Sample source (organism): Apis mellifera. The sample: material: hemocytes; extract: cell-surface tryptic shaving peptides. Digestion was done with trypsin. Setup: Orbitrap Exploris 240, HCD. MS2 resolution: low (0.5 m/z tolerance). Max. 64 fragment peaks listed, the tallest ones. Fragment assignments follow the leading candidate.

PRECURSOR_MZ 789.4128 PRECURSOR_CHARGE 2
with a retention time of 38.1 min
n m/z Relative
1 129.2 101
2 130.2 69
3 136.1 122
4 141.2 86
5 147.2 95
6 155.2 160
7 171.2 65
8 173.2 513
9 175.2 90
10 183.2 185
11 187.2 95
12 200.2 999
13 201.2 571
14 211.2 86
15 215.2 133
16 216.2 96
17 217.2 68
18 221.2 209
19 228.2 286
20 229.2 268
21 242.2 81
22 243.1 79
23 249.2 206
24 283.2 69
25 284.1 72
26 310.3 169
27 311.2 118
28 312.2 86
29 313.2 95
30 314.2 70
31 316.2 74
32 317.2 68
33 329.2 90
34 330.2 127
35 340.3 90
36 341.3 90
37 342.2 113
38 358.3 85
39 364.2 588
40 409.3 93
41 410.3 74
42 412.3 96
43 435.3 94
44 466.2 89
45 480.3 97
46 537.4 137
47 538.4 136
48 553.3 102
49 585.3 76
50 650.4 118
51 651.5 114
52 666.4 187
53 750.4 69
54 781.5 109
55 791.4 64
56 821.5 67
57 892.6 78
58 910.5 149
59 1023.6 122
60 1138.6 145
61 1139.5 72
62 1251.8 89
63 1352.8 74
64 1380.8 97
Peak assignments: [(129.2, "y_1-18"), (136.1, "Y immonium"), (147.2, "y_1"), (200.2, "a_2"), (211.2, "b_2-17"), (228.2, "b_2"), (310.3, "y_2"), (342.2, "b_3"), (409.3, "y_3"), (480.3, "y_4"), (537.4, "y_5"), (650.4, "y_6"), (910.5, "b_9-18"), (1023.6, "b_10-18"), (1251.8, "b_13-17")]
Hits:
  NINTDEAAVLGAVYK	confident
Formula: C69H112N18O24; Calculated monoisotopic mass: 1576.8097 Da; Bonds covered: 8 of 14; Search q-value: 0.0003; Source protein: Hypoxia up-regulated protein 1 (LOC551763, A0A7M7R7W3); Organism: Apis mellifera; Precursor neutral mass: 1576.811 Da; Order not shown by the fragments: N1-I2, T4-V9